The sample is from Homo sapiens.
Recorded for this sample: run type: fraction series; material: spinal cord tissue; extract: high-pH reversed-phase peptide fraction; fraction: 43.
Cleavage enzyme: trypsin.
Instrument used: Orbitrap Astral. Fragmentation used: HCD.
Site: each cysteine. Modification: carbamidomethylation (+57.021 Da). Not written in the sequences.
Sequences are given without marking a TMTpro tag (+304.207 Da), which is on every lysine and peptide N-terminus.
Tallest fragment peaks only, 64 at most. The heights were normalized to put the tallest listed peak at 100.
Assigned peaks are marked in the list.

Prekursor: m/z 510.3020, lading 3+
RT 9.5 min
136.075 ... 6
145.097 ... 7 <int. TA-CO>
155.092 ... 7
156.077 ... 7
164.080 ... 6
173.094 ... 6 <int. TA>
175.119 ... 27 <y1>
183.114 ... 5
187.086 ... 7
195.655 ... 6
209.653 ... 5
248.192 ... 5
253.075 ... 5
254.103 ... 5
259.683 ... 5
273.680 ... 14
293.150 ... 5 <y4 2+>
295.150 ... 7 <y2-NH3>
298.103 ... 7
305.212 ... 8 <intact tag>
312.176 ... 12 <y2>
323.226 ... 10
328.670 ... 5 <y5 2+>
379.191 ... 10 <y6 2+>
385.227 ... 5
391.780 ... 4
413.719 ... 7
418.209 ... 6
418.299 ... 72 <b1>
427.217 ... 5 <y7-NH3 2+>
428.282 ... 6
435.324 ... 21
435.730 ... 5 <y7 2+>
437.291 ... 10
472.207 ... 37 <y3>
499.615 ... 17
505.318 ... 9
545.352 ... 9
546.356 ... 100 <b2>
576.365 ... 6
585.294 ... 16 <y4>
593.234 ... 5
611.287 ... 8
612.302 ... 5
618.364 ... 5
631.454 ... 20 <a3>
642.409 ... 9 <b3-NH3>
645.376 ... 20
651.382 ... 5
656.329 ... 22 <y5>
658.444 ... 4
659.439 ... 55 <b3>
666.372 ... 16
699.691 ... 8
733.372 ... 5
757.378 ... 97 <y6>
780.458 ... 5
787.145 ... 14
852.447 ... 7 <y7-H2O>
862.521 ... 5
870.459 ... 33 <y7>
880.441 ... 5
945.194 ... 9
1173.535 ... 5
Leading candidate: LQILTALCHR
Assignment confidence: secure, 99%
Modifications: only the fixed ones; Calculated mass: 1527.8880 Da; Share of listed intensity explained: 64%; Source protein: Tyrosine-protein kinase BAZ1B (BAZ1B, Q9UIG0); Observed mass: 1527.884 Da